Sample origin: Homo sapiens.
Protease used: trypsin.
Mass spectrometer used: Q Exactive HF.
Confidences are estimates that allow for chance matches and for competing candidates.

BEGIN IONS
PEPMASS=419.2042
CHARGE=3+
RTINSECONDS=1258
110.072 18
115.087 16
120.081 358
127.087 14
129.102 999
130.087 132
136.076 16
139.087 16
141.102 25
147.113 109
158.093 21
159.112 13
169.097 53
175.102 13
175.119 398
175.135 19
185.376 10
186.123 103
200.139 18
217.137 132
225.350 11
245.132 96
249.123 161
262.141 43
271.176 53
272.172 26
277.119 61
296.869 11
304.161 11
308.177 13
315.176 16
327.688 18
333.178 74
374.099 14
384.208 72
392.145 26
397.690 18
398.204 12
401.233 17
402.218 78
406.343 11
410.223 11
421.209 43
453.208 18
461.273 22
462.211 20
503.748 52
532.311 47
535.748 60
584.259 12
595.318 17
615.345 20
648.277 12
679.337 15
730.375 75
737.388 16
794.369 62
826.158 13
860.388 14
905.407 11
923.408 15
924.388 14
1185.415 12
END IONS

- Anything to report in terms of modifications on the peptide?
  Yes, list oxidation on M6.

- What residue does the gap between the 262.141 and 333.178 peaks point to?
  Taking the difference yields 71.037, in agreement with alanine (A), residue mass 71.037.

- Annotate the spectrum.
  147.11 y1, 262.14 y2, 333.18 y3, 461.27 y4, 532.31 y5, 679.34 y6, 794.37 y7, 397.69 y7^2, 923.41 y8, 535.75 y9^2, 186.12 b2, 462.21 b8^2, 129.10 y1-H2O, 130.09 y1-NH3, 615.35 y6-CH4SO, 730.38 y7-CH4SO, 503.75 y9-CH4SO^2, 169.10 b2-NH3, 315.18 b3-H2O, 158.09 b3-H2O^2, 905.41 b8-H2O, 453.21 b8-H2O^2, 271.18 internal AKA, 392.15 internal FED, 120.08 Imm-F

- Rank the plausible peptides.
  GKFEDM[Oxidation]AKADK (secure)